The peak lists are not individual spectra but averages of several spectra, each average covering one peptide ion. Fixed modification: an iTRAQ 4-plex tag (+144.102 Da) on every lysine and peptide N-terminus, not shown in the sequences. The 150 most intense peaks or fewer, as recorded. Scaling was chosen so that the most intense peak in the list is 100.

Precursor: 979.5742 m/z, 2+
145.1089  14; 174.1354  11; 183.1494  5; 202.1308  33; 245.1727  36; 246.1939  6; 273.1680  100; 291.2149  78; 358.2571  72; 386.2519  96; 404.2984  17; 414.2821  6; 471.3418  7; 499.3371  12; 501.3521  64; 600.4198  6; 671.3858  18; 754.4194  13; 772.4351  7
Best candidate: GAIIGDTIVSGTEVPIK
Assignment confidence: 0.99
Theoretical neutral mass: 1957.1339 Da
Share of listed intensity explained: 97%
From protein: Large ribosomal subunit protein uL2cz/uL2cy (rpl2-A, P56791)
Position in protein: 107-123
Species: Arabidopsis thaliana
Fragment matches: 291.2149: y1 | 404.2984: y2 | 501.3521: y3 | 600.4198: y4 | 202.1308: b1 | 273.1680: b2 | 386.2519: b3 | 499.3371: b4 | 671.3858: b6 | 772.4351: b7 | 754.4194: b7-H2O | 174.1354: a1 | 245.1727: a2 | 358.2571: a3 | 471.3418: a4 | 145.1089: whole tag

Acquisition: The analysed material came from Arabidopsis thaliana. Fragment ions were generated by HCD.